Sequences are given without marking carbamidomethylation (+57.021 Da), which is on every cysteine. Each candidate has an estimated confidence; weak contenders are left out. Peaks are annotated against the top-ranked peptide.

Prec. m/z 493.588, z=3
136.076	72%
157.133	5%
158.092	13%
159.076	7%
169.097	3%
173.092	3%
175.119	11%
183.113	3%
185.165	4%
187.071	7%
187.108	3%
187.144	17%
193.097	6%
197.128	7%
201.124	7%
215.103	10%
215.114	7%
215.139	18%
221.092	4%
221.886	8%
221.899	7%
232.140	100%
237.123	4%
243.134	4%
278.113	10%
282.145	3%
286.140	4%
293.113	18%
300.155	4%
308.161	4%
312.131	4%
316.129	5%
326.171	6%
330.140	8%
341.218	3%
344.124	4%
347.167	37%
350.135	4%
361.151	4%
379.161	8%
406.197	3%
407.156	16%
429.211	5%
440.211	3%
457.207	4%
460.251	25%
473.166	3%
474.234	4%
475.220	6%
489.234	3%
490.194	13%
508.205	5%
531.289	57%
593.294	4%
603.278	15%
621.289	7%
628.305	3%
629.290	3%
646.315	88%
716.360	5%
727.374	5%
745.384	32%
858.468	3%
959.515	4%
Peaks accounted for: 136.076 imm Y, 158.092 y1-NH3, 159.076 int(DA-CO), 175.119 y1, 187.071 int(DA), 187.108 int(VD-CO), 187.144 int(IT-CO), 193.097 int(GY-CO), 197.128 int(IT-H2O), 215.103 int(VD), 215.114 y2-NH3, 215.139 int(IT), 221.092 int(GY), 232.140 y2, 243.134 int(EI), 278.113 b3, 286.140 int(VDA), 293.113 int(YE), 300.155 int(DAL), 330.140 y3-NH3, 347.167 y3, 350.135 int(GYE), 379.161 a4, 406.197 int(YEI), 407.156 b4, 460.251 y4, 531.289 y5, 593.294 a6, 603.278 b6-H2O, 621.289 b6, 628.305 y6-H2O, 629.290 y6-NH3, 646.315 y6, 716.360 b7-H2O, 727.374 y7-H2O, 745.384 y7, 858.468 y8, 959.515 y9
Hits:
- GGYEITIVDALDGR: secure, 99%
Mods: none | Molecular formula: C64H103N17O23 | Monoisotopic mass: 1477.7413 Da | Taxon: Cajanus cajan | Observed mass: 1477.742 Da | Order not fixed by the main ion series: G1-Y3

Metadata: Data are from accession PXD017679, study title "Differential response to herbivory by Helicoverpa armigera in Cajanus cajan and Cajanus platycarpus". Sample species: Cajanus cajan. Sample details: material: leaf. Proteins were subjected to digestion with trypsin. MS used: Q Exactive HF.